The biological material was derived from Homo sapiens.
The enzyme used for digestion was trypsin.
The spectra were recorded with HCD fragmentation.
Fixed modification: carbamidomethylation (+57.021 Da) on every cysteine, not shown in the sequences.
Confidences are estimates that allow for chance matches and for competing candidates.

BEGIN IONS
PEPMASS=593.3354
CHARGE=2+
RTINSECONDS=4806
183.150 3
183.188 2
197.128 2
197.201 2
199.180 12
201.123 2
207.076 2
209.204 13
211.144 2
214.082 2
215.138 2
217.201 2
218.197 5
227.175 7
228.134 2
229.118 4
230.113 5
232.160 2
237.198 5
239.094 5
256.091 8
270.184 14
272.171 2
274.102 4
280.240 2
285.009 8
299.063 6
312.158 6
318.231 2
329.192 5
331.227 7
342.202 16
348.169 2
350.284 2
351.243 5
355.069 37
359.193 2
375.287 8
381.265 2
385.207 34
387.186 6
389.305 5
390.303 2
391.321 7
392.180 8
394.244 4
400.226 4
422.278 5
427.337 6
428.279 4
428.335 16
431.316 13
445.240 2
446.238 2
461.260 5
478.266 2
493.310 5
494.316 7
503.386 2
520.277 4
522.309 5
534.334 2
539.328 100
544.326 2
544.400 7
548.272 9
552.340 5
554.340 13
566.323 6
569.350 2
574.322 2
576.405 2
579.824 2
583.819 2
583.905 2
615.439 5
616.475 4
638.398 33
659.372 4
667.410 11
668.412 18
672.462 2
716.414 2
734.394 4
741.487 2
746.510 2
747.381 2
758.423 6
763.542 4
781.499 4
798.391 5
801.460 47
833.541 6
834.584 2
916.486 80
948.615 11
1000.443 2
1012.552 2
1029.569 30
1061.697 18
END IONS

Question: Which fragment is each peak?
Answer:
- 272.171: y2
- 329.192: y3
- 539.328: y5
- 638.398: y6
- 801.460: y7
- 916.486: y8
- 1029.569: y9
- 270.184: b2
- 385.207: b3
- 548.272: b4
- 1012.552: y9-NH3
- 520.277: a4
- 183.150: internal-PI-CO
- 197.128: internal-VP
- 201.123: internal-LD-CO
- 211.144: internal-PI
- 229.118: internal-LD
- 392.180: internal-LDY

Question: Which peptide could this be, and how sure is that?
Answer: (carb)-LLDYVPIGPR (confidence 0.99)